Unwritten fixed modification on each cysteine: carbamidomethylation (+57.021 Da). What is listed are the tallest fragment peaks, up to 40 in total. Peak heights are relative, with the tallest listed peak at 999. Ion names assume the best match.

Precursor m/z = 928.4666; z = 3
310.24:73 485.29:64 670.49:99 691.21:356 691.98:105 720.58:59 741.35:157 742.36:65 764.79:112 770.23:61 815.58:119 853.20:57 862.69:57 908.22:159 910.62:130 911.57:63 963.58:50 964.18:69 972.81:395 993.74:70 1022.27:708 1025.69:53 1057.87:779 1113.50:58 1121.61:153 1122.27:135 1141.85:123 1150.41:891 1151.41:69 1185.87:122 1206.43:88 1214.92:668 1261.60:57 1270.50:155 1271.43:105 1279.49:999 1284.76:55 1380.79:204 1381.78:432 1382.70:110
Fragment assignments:
y14++	720.58
y15++	770.23
y17++	908.22
y18++	972.81
y19++	1022.27
y20++	1057.87
y21++	1121.61
y22++	1150.41
y23++	1214.92
y24++	1279.49
y24+++	853.20
b4	485.29
b6	670.49
b7	741.35
b15++	815.58
y18-H2O++	963.58
y24-H2O++ or y24-NH3++	1270.50
b7 isotope	742.36
Match: [Delta:H(2)C(2)]-SLEEGQAVEFEVVEGDRGPQAANVVK 35%; another sequence or form 65%
Observed mass: 2782.378 Da

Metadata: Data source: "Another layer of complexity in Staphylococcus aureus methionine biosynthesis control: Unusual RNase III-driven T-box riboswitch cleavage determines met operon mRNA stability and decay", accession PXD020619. The analysed material came from Staphylococcus aureus subsp. aureus str. Newman. Conditions of this sample: strain: Newman; material: cells; medium: chemically defined medium without methionine; treatment: methionine addition after methionine deprivation; dose: 10 mM methionine. The digestion used trypsin. Fragment m/z values are accurate only to about 0.5.